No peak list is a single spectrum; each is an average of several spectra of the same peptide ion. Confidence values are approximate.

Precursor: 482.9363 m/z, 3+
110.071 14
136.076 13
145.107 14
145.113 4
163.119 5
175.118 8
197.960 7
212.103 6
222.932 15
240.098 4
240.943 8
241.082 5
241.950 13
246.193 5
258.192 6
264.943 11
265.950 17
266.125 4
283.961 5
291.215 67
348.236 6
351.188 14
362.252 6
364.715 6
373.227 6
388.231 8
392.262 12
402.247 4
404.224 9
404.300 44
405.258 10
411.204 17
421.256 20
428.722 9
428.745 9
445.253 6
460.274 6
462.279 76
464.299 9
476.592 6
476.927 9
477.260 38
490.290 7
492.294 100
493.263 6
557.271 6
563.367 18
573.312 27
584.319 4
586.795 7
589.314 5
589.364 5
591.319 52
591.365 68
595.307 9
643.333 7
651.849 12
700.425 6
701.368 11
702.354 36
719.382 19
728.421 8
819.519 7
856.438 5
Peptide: (+144.10)-LYAVHQEGNK(+144.10)
ID confidence: 0.99
Molecular formula: C59[13C]6H103N17[15N]2O18
Calculated monoisotopic mass: 1445.7870 Da
Intensity explained: 71%
Cleavages seen: 9 of 9
Stretches of unproven order: none
Fragment annotation: 291.22 (y1); 405.26 (y2); 462.28 (y3); 591.32 (y4); 719.38 (y5); 856.44 (y6); 428.72 (y6²⁺); 595.31 (y9²⁺); 258.19 (b1); 421.26 (b2); 492.29 (b3); 591.37 (b4); 728.42 (b5); 364.72 (b5²⁺); 428.75 (b6²⁺); 493.26 (b7²⁺); 388.23 (y2-NH3); 445.25 (y3-NH3); 573.31 (y4-H2O); 701.37 (y5-H2O); 702.35 (y5-NH3); 351.19 (y5-H2O²⁺); 586.80 (y9-NH3²⁺); 464.30 (a3); 563.37 (a4); 700.43 (a5); 476.93 (precursor-H2O³⁺); 477.26 (precursor-NH3³⁺); 266.13 (HQ internal); 110.07 (imm H); 136.08 (imm Y); 145.11 (tag ion)

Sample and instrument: Sample organism: Plasmodium falciparum. MS/MS fragmentation: HCD.